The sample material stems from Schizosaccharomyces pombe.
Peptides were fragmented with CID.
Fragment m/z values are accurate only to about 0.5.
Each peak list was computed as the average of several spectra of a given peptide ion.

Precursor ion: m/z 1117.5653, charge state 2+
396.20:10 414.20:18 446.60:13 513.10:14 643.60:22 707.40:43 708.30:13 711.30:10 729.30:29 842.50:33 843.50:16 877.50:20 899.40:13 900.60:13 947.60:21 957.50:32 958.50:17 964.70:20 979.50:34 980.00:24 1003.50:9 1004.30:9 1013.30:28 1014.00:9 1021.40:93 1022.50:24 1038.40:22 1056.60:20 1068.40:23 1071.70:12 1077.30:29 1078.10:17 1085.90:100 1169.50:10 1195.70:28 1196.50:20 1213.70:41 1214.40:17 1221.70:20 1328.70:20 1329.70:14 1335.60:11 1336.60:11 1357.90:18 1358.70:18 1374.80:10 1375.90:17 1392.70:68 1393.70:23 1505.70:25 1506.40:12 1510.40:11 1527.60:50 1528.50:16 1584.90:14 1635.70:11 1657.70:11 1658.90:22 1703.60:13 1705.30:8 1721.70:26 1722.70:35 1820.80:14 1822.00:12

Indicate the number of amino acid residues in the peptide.
22 residues in total.

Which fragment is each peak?
396.20 = b3-H2O; 414.20 = b3; 513.10 = b4; 707.40 = y7; 708.30 = y7 13C; 711.30 = b6-H2O; 729.30 = b6; 842.50 = b7; 843.50 = b7 13C; 877.50 = y9; 899.40 = b8; 979.50 = y20++; 1003.50 = y11-H2O; 1013.30 = b9; 1021.40 = y11; 1022.50 = y11 13C; 1195.70 = b11-H2O; 1213.70 = b11; 1221.70 = y13; 1335.60 = y14; 1336.60 = y14 13C; 1392.70 = y15; 1393.70 = y15 13C; 1505.70 = y16; 1527.60 = b15; 1528.50 = b15 13C; 1584.90 = b16; 1721.70 = y18; 1820.80 = y19; 1822.00 = y19 13C

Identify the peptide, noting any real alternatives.
YIHVSELGNTVGSGIGGM[Oxidation]SALR
Confidence: 0.99

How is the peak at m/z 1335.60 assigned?
You are looking at y14 at m/z 1335.60, which corresponds to the last 14 residues (NTVGSGIGGMSALR), charge 1+.

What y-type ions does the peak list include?
y7, y9, y11, y13, y14, y15, y16, y18, y19 and y20.

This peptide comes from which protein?
Fatty acid synthase subunit alpha (fas2, Q10289), residues 1194 to 1215.